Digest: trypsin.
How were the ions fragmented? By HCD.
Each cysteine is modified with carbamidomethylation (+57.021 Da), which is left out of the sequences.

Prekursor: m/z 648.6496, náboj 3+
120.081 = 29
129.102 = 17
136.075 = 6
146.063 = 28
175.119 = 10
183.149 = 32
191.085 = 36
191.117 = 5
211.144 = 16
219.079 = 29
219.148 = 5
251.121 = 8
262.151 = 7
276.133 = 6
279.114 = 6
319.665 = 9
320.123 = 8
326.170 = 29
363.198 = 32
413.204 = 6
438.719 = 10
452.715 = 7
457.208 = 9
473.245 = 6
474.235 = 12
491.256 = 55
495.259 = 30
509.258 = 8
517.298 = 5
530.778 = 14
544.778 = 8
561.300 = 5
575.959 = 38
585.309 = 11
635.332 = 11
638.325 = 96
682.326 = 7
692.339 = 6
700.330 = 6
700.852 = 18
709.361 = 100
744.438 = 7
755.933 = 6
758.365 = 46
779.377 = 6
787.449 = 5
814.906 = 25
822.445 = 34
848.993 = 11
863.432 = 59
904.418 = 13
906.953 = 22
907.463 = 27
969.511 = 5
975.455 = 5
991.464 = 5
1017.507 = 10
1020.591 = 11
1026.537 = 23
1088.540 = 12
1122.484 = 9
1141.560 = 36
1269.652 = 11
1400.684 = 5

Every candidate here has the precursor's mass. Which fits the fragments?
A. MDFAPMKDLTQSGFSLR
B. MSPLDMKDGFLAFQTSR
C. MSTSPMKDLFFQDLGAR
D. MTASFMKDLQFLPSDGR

Candidate B. Matched ions (b and y): 2 for A, 21 for B, 6 for C and 2 for D.

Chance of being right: 0.99
Ions assigned:
y1: 175.12
y2: 262.15
y3: 363.20
y4: 491.26
y5: 638.33
y5++: 319.67
y6: 709.36
y7: 822.45
y8: 969.51
y9: 1026.54
y10: 1141.56
y11: 1269.65
y11++: 635.33
y12: 1400.68
y12++: 700.85
y13++: 758.37
y14++: 814.91
y15++: 863.43
y15+++: 575.96
y16++: 906.95
b2: 219.08
b10: 1122.48
y4-H2O: 473.25
y4-NH3: 474.24
y6-NH3: 692.34
a2: 191.09
int PL-CO: 183.15
int PL: 211.14
int FQ: 276.13
int DGF: 320.12
int PLD: 326.17
int SPLD: 413.20
int PLDM: 457.21
int PLDMK: 585.31
int PLDMKD: 700.33
Imm-F: 120.08